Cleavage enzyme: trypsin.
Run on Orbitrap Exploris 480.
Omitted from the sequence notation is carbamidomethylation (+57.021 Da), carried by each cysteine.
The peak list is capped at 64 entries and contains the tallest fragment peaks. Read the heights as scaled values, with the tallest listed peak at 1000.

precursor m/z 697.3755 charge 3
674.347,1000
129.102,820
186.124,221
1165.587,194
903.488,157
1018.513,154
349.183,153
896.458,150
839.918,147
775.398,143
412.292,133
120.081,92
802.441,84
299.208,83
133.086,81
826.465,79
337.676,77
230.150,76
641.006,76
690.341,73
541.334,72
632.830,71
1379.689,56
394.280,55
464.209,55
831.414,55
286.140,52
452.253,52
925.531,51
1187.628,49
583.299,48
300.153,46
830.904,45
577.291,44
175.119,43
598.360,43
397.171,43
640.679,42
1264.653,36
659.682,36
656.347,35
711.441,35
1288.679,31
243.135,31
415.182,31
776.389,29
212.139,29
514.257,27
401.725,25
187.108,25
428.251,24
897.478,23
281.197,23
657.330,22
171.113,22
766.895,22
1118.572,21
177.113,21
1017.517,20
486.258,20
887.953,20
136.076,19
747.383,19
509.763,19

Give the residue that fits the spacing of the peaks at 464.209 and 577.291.
gap=113.082; residue=leucine or isoleucine (L/I); residue mass=113.084

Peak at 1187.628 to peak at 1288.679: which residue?
The spacing of 101.051 matches threonine (T), whose residue mass is 101.048.

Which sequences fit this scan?
LGKLEGIDVFDTKPLDSSR - very strong

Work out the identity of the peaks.
* 175.119 = y1
* 349.183 = y3
* 464.209 = y4
* 577.291 = y5
* 674.347 = y6
* 337.676 = y6 2+
* 802.441 = y7
* 401.725 = y7 2+
* 903.488 = y8
* 452.253 = y8 2+
* 1018.513 = y9
* 509.763 = y9 2+
* 1165.587 = y10
* 583.299 = y10 2+
* 1264.653 = y11
* 632.830 = y11 2+
* 1379.689 = y12
* 690.341 = y12 2+
* 775.398 = y14 2+
* 839.918 = y15 2+
* 896.458 = y16 2+
* 659.682 = y18 3+
* 171.113 = b2
* 299.208 = b3
* 412.292 = b4
* 541.334 = b5
* 598.360 = b6
* 711.441 = b7
* 826.465 = b8
* 925.531 = b9
* 1187.628 = b11
* 1288.679 = b12
* 830.904 = y15-H2O 2+
* 831.414 = y15-NH3 2+
* 887.953 = y16-NH3 2+
* 281.197 = b3-H2O
* 394.280 = b4-H2O
* 186.124 = internal GK
* 212.139 = internal TK-H2O
* 230.150 = internal TK
* 243.135 = internal LE
* 286.140 = internal GID
* 300.153 = internal LEG
* 415.182 = internal EGID
* 428.251 = internal GKLE
* 120.081 = imm F